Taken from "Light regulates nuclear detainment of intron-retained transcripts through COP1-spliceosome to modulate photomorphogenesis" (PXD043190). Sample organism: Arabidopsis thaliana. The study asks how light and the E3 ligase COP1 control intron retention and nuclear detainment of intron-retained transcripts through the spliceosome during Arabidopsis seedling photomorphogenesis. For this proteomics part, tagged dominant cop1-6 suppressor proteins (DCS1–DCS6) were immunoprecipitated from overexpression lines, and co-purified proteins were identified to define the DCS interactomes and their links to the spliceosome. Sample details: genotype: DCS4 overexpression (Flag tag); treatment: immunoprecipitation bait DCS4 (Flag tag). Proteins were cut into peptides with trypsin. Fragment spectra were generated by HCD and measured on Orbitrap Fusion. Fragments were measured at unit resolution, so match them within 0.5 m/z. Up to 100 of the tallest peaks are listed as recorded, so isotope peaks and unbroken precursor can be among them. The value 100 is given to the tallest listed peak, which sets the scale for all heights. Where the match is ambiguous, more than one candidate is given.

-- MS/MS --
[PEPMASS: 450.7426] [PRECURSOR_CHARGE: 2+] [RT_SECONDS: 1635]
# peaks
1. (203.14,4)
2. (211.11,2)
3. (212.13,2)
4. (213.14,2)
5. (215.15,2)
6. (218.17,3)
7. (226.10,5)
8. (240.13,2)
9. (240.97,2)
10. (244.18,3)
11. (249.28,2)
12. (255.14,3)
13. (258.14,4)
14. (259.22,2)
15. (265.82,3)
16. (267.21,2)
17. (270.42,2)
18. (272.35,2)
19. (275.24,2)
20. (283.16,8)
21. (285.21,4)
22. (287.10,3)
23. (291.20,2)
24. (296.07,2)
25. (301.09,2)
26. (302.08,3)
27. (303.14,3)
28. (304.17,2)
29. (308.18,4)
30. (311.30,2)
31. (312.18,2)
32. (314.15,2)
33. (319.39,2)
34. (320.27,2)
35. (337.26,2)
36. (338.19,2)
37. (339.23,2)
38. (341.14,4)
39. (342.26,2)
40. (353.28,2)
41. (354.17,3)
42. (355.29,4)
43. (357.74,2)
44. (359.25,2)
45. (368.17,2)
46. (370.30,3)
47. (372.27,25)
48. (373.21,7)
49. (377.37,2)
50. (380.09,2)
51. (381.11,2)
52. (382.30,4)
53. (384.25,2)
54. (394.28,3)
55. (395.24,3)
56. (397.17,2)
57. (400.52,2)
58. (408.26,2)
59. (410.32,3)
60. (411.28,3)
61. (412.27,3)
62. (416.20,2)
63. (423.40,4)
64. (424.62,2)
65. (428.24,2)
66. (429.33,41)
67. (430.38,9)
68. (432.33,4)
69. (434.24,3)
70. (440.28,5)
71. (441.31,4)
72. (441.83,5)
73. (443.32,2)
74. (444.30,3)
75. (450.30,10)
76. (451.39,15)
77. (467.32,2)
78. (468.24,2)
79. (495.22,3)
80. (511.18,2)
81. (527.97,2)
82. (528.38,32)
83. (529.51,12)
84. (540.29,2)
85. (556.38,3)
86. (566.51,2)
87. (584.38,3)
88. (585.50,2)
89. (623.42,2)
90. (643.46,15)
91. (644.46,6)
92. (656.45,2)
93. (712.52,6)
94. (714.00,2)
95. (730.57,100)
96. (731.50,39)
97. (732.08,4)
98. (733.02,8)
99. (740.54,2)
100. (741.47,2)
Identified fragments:
218.17 → y2
275.24 → y3
372.27 → y4
429.33 → y5
528.38 → y6
643.46 → y7
730.57 → y8
412.27 → y5-NH3
430.38 → y5 M+1
529.51 → y6 M+1
644.46 → y7 M+1
731.50 → y8 M+1
Sequence: GISDVGPGAK (confidence 0.99)
Chemical formula: C38H65N11O14 | Calculated monoisotopic mass: 899.4712 Da | Intensity explained: 52% | Cleavages seen: 7 of 9 | Measured neutral mass: 899.471 Da | Peptide ends: one end was not made by the enzyme | Residues whose order the peaks leave open: G1-I2, A9-K10